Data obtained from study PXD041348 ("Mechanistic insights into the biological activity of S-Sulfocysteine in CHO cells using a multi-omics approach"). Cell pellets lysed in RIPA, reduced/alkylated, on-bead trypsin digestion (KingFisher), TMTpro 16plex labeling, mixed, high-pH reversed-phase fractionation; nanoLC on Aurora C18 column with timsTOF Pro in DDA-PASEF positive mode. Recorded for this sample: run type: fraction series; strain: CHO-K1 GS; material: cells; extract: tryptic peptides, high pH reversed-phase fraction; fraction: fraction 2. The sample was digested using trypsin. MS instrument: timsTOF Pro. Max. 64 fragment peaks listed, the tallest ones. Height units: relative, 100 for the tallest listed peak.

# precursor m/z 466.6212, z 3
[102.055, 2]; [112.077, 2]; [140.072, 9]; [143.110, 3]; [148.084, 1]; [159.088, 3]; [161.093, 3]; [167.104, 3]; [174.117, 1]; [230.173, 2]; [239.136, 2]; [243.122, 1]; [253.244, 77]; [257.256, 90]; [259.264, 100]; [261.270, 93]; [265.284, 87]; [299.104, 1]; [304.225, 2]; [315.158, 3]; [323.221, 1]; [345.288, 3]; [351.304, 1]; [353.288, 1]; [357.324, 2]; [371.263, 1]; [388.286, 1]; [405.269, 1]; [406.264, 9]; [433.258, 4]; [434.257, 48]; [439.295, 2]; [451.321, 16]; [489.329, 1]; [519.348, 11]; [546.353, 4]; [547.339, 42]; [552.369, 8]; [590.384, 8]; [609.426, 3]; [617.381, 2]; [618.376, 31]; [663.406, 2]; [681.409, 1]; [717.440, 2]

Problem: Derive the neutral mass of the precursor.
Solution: 1396.842 Da. Working: subtract the proton mass 1.00728 from the m/z, then multiply by 3.

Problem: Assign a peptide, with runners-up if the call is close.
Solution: [TMTpro]-ELAVETK[TMTpro] (99%)

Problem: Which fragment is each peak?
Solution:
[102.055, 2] imm(E); [112.077, 2] ?; [140.072, 9] ?; [143.110, 3] ?; [148.084, 1] ?; [159.088, 3] ?; [161.093, 3] ?; [167.104, 3] ?; [174.117, 1] ?; [230.173, 2] ?; [239.136, 2] ?; [243.122, 1] ?; [253.244, 77] ?; [257.256, 90] ?; [259.264, 100] ?; [261.270, 93] ?; [265.284, 87] ?; [299.104, 1] ?; [304.225, 2] ?; [315.158, 3] ?; [323.221, 1] ?; [345.288, 3] ?; [351.304, 1] ?; [353.288, 1] ?; [357.324, 2] ?; [371.263, 1] ?; [388.286, 1] ?; [405.269, 1] ?; [406.264, 9] a1; [433.258, 4] ?; [434.257, 48] b1; [439.295, 2] ?; [451.321, 16] y1; [489.329, 1] ?; [519.348, 11] a2; [546.353, 4] ?; [547.339, 42] b2; [552.369, 8] y2; [590.384, 8] a3; [609.426, 3] ?; [617.381, 2] ?; [618.376, 31] b3; [663.406, 2] y3-H2O; [681.409, 1] y3; [717.440, 2] b4

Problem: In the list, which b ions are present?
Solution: b1, b2, b3 and b4.

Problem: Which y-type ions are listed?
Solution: y1, y2 and y3.

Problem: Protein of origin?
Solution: Vesicle-fusing ATPase (NSF, P18708), residues 428 to 434 (other genes whose proteins hold it: 1).

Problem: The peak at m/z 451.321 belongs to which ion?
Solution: The signal at m/z 451.321 corresponds to y1, namely the last residue (K), charge 1+.